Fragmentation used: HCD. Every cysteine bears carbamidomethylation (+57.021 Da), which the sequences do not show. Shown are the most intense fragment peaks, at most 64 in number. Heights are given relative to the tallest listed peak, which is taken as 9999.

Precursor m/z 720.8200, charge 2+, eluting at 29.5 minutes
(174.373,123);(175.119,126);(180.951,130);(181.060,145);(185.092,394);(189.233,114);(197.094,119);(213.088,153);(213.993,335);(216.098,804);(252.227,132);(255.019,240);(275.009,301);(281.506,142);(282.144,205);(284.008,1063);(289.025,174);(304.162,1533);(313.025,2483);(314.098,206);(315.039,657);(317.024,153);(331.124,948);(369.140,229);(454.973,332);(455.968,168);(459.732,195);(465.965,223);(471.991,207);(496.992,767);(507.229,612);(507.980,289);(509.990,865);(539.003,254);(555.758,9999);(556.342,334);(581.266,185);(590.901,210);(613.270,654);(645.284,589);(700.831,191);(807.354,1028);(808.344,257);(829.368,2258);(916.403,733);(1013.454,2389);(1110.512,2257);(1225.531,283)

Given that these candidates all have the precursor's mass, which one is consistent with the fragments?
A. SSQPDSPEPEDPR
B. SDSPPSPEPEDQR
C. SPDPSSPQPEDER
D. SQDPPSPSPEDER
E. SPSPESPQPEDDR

Which one? D, SQDPPSPSPEDER. Compare the matched b and y ions: 1 for A, 1 for B, 4 for C, 13 for D and 2 for E.

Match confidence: 99%
Peaks accounted for:
y1: 175.12
y2: 304.16
y5: 645.28
y7: 829.37
y8: 916.40
y9: 1013.45
y9²⁺: 507.23
y10: 1110.51
y10²⁺: 555.76
y11: 1225.53
y11²⁺: 613.27
b2: 216.10
b3: 331.12
b3-NH3: 314.10
int(PS): 185.09
int(DP): 213.09
int(PPS): 282.14